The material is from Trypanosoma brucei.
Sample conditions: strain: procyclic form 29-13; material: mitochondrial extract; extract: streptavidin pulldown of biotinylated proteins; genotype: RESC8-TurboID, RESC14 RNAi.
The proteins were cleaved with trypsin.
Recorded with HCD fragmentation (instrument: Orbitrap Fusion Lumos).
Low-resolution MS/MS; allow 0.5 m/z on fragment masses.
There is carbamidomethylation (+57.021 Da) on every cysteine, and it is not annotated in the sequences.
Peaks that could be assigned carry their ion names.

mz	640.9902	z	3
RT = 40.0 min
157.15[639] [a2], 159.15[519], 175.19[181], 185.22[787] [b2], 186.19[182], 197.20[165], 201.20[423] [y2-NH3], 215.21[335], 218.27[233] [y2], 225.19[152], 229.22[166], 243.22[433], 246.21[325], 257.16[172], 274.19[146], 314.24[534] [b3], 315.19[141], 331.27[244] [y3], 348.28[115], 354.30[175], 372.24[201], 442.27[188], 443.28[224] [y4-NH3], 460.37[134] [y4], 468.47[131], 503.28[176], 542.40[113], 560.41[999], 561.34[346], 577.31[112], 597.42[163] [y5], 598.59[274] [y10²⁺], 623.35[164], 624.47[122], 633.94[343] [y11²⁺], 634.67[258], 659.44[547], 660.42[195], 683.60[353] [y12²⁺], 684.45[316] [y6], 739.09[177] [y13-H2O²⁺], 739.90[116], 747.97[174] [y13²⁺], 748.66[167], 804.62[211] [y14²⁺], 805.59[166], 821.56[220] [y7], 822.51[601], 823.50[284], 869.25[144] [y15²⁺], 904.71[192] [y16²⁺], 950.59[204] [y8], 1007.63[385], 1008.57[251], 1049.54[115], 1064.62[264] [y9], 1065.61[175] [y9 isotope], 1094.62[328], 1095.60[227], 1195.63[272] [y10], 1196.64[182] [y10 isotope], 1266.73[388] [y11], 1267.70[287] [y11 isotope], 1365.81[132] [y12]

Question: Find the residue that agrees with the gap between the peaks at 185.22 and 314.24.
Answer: The gap is 129.02, which matches glutamate (E), residue mass 129.04.

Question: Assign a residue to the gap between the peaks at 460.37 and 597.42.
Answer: The residue matching the gap of 137.05 is histidine (H), residue mass 137.06.

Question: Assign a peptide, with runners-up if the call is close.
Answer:
1. IAELEVAMNEHSHELAK - 0.99

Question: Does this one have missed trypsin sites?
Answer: None were missed.

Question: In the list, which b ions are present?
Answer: b2 and b3.